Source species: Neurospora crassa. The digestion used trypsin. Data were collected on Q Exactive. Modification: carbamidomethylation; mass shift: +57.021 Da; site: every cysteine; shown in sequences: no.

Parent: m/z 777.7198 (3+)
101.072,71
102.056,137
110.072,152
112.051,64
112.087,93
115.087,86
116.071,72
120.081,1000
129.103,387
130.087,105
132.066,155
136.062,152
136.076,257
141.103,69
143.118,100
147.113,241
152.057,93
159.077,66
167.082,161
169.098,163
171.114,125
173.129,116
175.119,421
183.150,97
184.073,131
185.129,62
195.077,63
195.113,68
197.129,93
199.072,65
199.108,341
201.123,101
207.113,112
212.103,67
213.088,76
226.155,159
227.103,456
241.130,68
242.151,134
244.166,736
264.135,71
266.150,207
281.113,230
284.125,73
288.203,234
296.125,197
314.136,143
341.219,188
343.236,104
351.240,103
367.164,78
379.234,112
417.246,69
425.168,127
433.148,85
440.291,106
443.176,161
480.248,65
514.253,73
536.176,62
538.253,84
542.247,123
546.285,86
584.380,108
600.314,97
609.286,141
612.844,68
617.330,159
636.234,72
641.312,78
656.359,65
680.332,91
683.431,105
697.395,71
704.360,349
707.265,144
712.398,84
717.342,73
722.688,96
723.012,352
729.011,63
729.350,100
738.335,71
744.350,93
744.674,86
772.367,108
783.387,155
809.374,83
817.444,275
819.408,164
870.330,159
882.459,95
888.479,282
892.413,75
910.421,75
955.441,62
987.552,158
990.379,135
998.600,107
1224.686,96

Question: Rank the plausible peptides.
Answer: APS[+79.9663]ELEAETVPESEVVAAVVPK, probability 99%

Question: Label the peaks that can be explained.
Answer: immonium E = 102.056, y1-H2O = 129.103, y1-NH3 = 130.087, a2 = 141.103, y1 = 147.113, b2 = 169.098, y2-H2O = 226.155, y2 = 244.166, y3 = 343.236, b4-H3PO4 = 367.164, b5-H3PO4 = 480.248, y6 = 584.380, b6-H3PO4 = 609.286, y12++ = 612.844, b7-H3PO4 = 680.332, b6 = 707.265, b8-H3PO4 = 809.374, b9-H3PO4 = 910.421, b9-H2O = 990.379, y10 = 998.600, y12 = 1224.686

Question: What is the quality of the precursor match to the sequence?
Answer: Against the calculated m/z of 777.7171, the error is +3.5 ppm.

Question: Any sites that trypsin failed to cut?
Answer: None.